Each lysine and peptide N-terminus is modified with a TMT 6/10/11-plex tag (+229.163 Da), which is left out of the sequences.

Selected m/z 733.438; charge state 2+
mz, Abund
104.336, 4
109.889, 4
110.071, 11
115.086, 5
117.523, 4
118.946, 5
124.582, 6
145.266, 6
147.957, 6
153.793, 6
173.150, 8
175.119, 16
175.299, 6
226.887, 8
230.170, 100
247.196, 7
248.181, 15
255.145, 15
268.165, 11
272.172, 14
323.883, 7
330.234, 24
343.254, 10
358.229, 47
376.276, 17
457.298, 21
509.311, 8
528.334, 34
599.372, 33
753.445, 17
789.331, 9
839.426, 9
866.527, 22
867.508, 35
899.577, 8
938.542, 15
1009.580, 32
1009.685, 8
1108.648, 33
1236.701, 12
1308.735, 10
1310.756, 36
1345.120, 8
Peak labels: 175.119: y1; 230.170: whole tag; 255.145: y2-NH3; 268.165: int PGL; 272.172: y2; 330.234: a1; 358.229: b1; 457.298: b2; 509.311: int PGLLQ; 528.334: b3; 599.372: b4; 753.445: b6; 866.527: b7; 867.508: y8; 938.542: y9; 1009.580: y10; 1108.648: y11
Best match: QVAAPGLLQSPR 99%
Modifications: only the fixed ones
Formula: C62[13C]4H113N18[15N]O18
Share of listed intensity explained: 67%
Bonds covered: 8 of 11
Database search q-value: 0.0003

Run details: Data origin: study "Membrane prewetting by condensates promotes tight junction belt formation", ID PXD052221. Taxon: Canis lupus familiaris. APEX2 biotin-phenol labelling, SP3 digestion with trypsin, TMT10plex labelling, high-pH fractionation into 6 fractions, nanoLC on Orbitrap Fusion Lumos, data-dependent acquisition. Conditions of this sample: strain: MDCK-II. The protease here was trypsin. MS instrument: Orbitrap Fusion Lumos.